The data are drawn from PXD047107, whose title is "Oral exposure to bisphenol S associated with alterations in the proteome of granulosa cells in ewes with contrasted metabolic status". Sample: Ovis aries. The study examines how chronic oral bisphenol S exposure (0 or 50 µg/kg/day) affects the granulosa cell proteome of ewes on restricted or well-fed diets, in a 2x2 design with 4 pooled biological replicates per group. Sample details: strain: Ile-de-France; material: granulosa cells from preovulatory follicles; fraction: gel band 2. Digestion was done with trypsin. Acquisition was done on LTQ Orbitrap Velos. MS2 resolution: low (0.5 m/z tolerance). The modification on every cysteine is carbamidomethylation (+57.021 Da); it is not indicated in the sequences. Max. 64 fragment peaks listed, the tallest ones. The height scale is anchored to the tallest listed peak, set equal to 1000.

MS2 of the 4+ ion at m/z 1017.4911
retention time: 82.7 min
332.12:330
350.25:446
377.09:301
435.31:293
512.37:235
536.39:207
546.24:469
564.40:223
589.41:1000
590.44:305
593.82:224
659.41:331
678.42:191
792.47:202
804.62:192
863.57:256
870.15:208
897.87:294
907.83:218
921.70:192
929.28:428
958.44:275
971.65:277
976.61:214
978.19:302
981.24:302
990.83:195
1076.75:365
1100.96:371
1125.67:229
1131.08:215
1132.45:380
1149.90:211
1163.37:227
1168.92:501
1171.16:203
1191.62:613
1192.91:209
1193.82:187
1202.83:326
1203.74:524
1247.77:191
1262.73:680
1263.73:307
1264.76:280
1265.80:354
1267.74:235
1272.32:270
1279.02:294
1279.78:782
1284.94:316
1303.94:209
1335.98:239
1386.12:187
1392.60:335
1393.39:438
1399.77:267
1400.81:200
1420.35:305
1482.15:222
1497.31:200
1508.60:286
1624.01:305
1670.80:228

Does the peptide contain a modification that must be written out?
None.

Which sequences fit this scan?
FSDLTLDETYVPKPFDEKFFTFHADICTLPDTEK
Certainty: almost certain
Lower-ranked matches: none close

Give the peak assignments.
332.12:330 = ?
350.25:446 = b3
377.09:301 = ?
435.31:293 = a4
512.37:235 = ?
536.39:207 = a5
546.24:469 = ?
564.40:223 = b5
589.41:1000 = y5
590.44:305 = y5+i
593.82:224 = ?
659.41:331 = b6-H2O
678.42:191 = ?
792.47:202 = b7
804.62:192 = ?
863.57:256 = ?
870.15:208 = ?
897.87:294 = ?
907.83:218 = ?
921.70:192 = ?
929.28:428 = ?
958.44:275 = ?
971.65:277 = y16^2
976.61:214 = ?
978.19:302 = ?
981.24:302 = ?
990.83:195 = b17-H2O^2
1076.75:365 = y9
1100.96:371 = ?
1125.67:229 = ?
1131.08:215 = y28^3
1132.45:380 = ?
1149.90:211 = ?
1163.37:227 = ?
1168.92:501 = y29^3
1171.16:203 = ?
1191.62:613 = y10
1192.91:209 = b30^3
1193.82:187 = ?
1202.83:326 = ?
1203.74:524 = ?
1247.77:191 = ?
1262.73:680 = y11
1263.73:307 = y11+i
1264.76:280 = ?
1265.80:354 = ?
1267.74:235 = ?
1272.32:270 = ?
1279.02:294 = ?
1279.78:782 = y21^2
1284.94:316 = ?
1303.94:209 = ?
1335.98:239 = ?
1386.12:187 = ?
1392.60:335 = y23^2
1393.39:438 = ?
1399.77:267 = y12
1400.81:200 = y12+i
1420.35:305 = ?
1482.15:222 = ?
1497.31:200 = ?
1508.60:286 = ?
1624.01:305 = b27-H2O^2
1670.80:228 = ?

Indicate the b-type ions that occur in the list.
b3, b5, b7 and b30.